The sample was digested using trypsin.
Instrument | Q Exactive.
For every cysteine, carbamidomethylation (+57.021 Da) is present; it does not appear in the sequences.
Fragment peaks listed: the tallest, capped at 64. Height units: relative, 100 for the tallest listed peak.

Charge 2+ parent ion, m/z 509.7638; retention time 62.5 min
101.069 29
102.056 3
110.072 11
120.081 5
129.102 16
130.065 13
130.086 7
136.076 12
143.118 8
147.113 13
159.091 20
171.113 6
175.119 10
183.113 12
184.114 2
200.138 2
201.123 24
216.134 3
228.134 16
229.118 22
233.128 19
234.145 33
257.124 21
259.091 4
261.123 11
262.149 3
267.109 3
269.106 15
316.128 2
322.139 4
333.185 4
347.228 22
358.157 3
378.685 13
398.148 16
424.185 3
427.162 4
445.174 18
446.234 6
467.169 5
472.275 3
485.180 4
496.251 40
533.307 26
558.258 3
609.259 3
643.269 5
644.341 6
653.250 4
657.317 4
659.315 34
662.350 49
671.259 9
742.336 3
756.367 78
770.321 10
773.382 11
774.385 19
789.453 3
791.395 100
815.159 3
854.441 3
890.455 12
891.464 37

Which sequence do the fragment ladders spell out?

Neutral precursor mass: 1017.513 Da, from m/z 509.7638 at charge 2+.

y ladder, starting at 19.018 for water plus a proton, read from the C-terminus:
y1 147.113: +128.095 = K
y2 234.145: +87.032 = S
y3 347.228: +113.083 = L/I
y4 533.307: +186.079 = W
y5 662.350: +129.043 = E
y6 791.395: +129.045 = E
y7 890.455: +99.060 = V
MH+ minus the last y ion: 128.07 = possibly Q, or A + G

Sequence with mass gaps: (128.07 Da)VEEWLSK. L stands for leucine or isoleucine, which have the same mass.

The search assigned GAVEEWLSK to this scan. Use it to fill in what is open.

Gap 128.07 -> GA (128.059)
Whole peptide: calculated 1017.513 Da, measured 1017.513.

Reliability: 0.99
Peak annotations:
102.056 immonium E
129.102 y1-H2O
130.086 y1-NH3
147.113 y1
159.091 immonium W
200.138 a3
216.134 y2-H2O
228.134 b3
234.145 y2
347.228 y3
427.162 EEW-H2O internal
445.174 EEW internal
533.307 y4
558.258 EEWL internal
644.341 y5-H2O
662.350 y5
773.382 y6-H2O
791.395 y6
890.455 y7
Probable second peptide in the scan: MHESWVPYYASR, charge 3, m/z 509.23; its peaks: y1 175.119, y2 262.149, b2 269.106, y3 333.185, b3 398.148, b4 485.180, y4 496.251, y5 659.315, b5 671.259, y6 756.367